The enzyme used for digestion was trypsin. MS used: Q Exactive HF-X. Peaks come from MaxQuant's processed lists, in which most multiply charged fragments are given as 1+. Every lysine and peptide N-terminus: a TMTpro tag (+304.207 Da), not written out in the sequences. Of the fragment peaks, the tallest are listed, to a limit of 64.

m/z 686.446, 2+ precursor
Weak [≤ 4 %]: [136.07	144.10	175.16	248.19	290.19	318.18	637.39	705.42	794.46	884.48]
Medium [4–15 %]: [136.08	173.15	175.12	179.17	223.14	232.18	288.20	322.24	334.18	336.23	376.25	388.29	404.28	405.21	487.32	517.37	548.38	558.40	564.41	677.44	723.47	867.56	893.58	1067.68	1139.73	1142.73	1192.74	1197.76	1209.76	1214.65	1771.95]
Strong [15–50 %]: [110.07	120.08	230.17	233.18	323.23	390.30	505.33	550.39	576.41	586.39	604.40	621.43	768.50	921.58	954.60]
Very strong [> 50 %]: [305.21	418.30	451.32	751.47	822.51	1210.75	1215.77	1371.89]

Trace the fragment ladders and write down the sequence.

The 2+ precursor ion, m/z 686.446, has neutral mass 1370.877 Da.

Reading the y ions from the C-terminus, with water plus a proton (19.018) as the start:
y1 451.32: +432.30 = K(+304.21)
y2 550.39: +99.07 = V
y3 621.43: +71.04 = A
y4 768.50: +147.07 = F
y5 867.56: +99.06 = V
y6 954.60: +87.04 = S
Delta (MH+ - last y): 417.28 = L/I with the terminal +304.21

b series, N-terminal end first, starting from the mass of a proton (1.007):
b1 418.30: +417.29 = L/I with the terminal +304.21
b2 505.33: +87.03 = S
b3 604.40: +99.07 = V
b4 751.47: +147.07 = F
b5 822.51: +71.04 = A
b6 921.58: +99.07 = V
End of the b ladder to MH+ - H2O: 432.29 = K(+304.21)

ISVFAVK matches; calculated mass 1370.878 Da. The masses do not tell L from I, so that choice is not read from the ladders.

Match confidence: confident
Annotated peaks:
451.32 y1+
1371.89 prec+
418.30 b1+
822.51 b5+
751.47 b4+
305.21 whole tag
505.33 b2+
604.40 b3+
390.30 a1+
768.50 y4+
550.39 y2+
621.43 y3+
921.58 b6+
954.60 y6+
586.39 b3-H2O+
120.08 F immonium
576.41 a3+
723.47 a4+
867.56 y5+
405.21 internal SVFA
487.32 b2-H2O+
334.18 internal SVF
677.44 prec-H2O++
893.58 a6+
318.18 internal VFA